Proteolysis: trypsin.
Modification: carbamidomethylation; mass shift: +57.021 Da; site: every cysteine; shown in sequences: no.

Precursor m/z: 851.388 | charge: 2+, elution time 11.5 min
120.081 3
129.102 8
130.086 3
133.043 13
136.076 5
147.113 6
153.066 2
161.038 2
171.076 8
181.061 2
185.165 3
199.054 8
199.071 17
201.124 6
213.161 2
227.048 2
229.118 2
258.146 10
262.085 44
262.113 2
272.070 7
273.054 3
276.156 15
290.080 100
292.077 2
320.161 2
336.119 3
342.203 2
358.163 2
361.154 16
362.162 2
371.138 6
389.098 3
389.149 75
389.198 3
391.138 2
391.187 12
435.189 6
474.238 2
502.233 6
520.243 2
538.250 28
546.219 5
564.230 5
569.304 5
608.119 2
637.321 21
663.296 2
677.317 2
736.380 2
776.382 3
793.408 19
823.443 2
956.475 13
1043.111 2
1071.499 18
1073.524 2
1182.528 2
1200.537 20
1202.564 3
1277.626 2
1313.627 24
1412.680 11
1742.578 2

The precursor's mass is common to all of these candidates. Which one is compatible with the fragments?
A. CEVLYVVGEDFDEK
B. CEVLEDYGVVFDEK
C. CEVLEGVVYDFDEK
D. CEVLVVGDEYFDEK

B
In terms of matched b and y ions, the counts are 10 for A, 15 for B, 11 for C and 10 for D.

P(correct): 0.99
Fragment ions:
147.11  y1+ +K
276.16  y2+ +E
391.19  y3+ +D
538.25  y4+ +F
637.32  y5+ +V
736.38  y6+ +V
793.41  y7+ +G
956.48  y8+ +Y
1071.50  y9+ +D
1200.54  y10+ +E
1313.63  y11+ +L
1412.68  y12+ +V
290.08  b2+ +CE
389.15  b3+ +V
502.23  b4+ +L
129.10  y1-H2O+
130.09  y1-NH3+
258.15  y2-H2O+
520.24  y4-H2O+
776.38  y7-NH3+
1182.53  y10-H2O+
272.07  b2-H2O+
371.14  b3-H2O+
133.04  a1+
262.09  a2+
361.15  a3+
474.24  a4+
185.17  int VL-CO
201.12  int EV-CO
213.16  int VL
229.12  int EV
320.16  int YGV
336.12  int DYG
342.20  int EVL
358.16  int LED
435.19  int DYGV
120.08  immonium F
136.08  immonium Y
362.16  a3+ iso1